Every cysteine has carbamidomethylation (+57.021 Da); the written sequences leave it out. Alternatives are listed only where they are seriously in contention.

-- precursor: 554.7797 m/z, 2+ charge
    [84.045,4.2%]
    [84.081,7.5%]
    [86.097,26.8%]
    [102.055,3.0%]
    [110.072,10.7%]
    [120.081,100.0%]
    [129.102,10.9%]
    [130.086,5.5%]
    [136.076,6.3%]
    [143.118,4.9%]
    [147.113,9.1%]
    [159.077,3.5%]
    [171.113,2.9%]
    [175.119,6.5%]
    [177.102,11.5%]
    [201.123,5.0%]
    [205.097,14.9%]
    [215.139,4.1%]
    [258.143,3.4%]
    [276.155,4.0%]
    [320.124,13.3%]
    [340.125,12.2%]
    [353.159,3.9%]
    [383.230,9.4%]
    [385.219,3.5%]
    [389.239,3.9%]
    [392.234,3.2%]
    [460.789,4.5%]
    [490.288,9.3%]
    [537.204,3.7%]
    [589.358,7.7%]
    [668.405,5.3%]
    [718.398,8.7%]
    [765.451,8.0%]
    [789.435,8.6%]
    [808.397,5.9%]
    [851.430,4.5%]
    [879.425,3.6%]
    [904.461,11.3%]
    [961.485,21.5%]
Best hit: FGDAEVTLEK [firm, 99%]
PTMs: none
Elemental formula: C49H77N11O18
Mass error: +0.0 ppm
Bond coverage: 9 of 9
Neutral mass: 1107.545 Da
Stretches of unproven order: none
Fragment annotation: 120.081 immonium F | 86.097 immonium L/I | 961.485 y9 | 205.097 b2 | 320.124 b3 | 177.102 a2 | 904.461 y8 | 129.102 y1-H2O | 490.288 y4 | 147.113 y1 | 718.398 y6 | 789.435 y7 | 589.358 y5 | 84.081 immonium K-NH3 | 130.086 y1-NH3 | 201.123 internal VT | 84.045 immonium E-H2O | 215.139 internal TL | 276.155 y2 | 389.239 y3 | 258.143 y2-H2O | 102.055 immonium E

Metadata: Sampled organism(s): Methylocystis hydrogenophila. Recorded for this sample: strain: SC2; material: cells. Enzymatic digestion was performed using trypsin. Spectrometer: Q Exactive.